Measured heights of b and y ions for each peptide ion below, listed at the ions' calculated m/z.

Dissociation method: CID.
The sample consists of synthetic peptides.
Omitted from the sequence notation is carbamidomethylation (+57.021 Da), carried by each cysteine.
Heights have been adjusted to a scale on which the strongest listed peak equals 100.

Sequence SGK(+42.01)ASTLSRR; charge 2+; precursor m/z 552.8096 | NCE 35
* 175.119: 22 [y1+]
* 315.166: 100 [b3+]
* 316.696: 4 [y5++]
* 331.220: 3 [y2+]
* 344.187: 1 [b7++]
* 360.212: 7 [y6++]
* 386.203: 19 [b4+]
* 387.703: 7 [b8++]
* 395.730: 15 [y7++]
* 418.252: 7 [y3+]
* 465.754: 3 [b9++]
* 473.235: 9 [b5+]
* 480.783: 22 [y8++]
* 509.294: 10 [y9++]
* 531.336: 56 [y4+]
* 574.283: 4 [b6+]
* 632.384: 7 [y5+]
* 687.367: 7 [b7+]
* 719.416: 10 [y6+]
* 774.399: 33 [b8+]
* 790.453: 7 [y7+]
* 930.500: 45 [b9+]

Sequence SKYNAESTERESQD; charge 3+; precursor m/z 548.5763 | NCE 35
* 216.134: 1 [b2+]
* 262.103: 2 [y2+]
* 347.164: 4 [b6++]
* 349.135: 3 [y3+]
* 382.164: 1 [y6++]
* 390.680: 2 [b7++]
* 432.688: 4 [y7++]
* 441.204: 2 [b8++]
* 476.204: 3 [y8++]
* 478.178: 3 [y4+]
* 505.725: 5 [b9++]
* 564.278: 2 [b5+]
* 583.775: 13 [b10++]
* 634.279: 3 [y5+]
* 648.297: 10 [b11++]
* 691.813: 14 [b12++]
* 693.320: 5 [b6+]
* 714.797: 2 [y12++]
* 755.842: 100 [b13++]
* 763.322: 2 [y6+]
* 780.352: 2 [b7+]
* 864.369: 2 [y7+]
* 951.401: 1 [y8+]

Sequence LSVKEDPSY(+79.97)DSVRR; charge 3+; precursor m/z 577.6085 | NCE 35
* 175.119: 2 [y1+]
* 201.123: 1 [b2+]
* 259.164: 7 [y4++]
* 316.677: 3 [y5++]
* 428.287: 2 [b4+]
* 438.192: 1 [y6++]
* 481.708: 5 [y7++]
* 517.320: 3 [y4+]
* 530.235: 100 [y8++]
* 550.239: 6 [b9++]
* 557.329: 3 [b5+]
* 587.748: 4 [y9++]
* 652.269: 5 [y10++]
* 672.356: 30 [b6+]
* 716.317: 17 [y11++]
* 765.851: 8 [y12++]
* 769.409: 2 [b7+]
* 778.853: 6 [b13++]
* 809.367: 6 [y13++]
* 875.377: 1 [y6+]
* 1059.462: 2 [y8+]
* 1214.498: 2 [b10+]

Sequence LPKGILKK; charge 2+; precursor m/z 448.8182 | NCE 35
* 147.113: 12 [y1+]
* 211.144: 8 [b2+]
* 275.208: 3 [y2+]
* 339.239: 9 [b3+]
* 343.750: 50 [y6++]
* 375.765: 6 [b7++]
* 388.292: 4 [y3+]
* 392.276: 100 [y7++]
* 396.261: 4 [b4+]
* 501.376: 2 [y4+]
* 509.345: 10 [b5+]
* 558.397: 34 [y5+]
* 622.429: 19 [b6+]
* 686.492: 23 [y6+]
* 750.524: 40 [b7+]
* 783.545: 13 [y7+]

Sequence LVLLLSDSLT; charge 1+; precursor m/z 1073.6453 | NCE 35
* 439.328: 4 [b4+]
* 552.412: 9 [b5+]
* 635.325: 3 [y6+]
* 639.444: 6 [b6+]
* 748.409: 3 [y7+]
* 754.471: 13 [b7+]
* 841.503: 54 [b8+]
* 861.493: 3 [y8+]
* 954.587: 100 [b9+]

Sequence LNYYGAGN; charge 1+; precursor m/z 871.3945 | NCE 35
* 261.119: 4 [y3+]
* 318.141: 8 [y4+]
* 391.198: 25 [b3+]
* 481.204: 51 [y5+]
* 554.261: 44 [b4+]
* 611.282: 34 [b5+]
* 644.267: 82 [y6+]
* 682.320: 78 [b6+]
* 739.341: 100 [b7+]
* 758.310: 9 [y7+]

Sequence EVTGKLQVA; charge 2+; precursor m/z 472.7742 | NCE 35
* 189.123: 62 [y2+]
* 229.118: 24 [b2+]
* 317.182: 10 [y3+]
* 330.166: 7 [b3+]
* 358.719: 100 [y7++]
* 378.716: 3 [b7++]
* 387.187: 7 [b4+]
* 428.250: 59 [b8++]
* 430.266: 21 [y4+]
* 515.282: 7 [b5+]
* 558.361: 7 [y5+]
* 615.382: 34 [y6+]
* 628.366: 7 [b6+]
* 716.430: 79 [y7+]
* 756.425: 21 [b7+]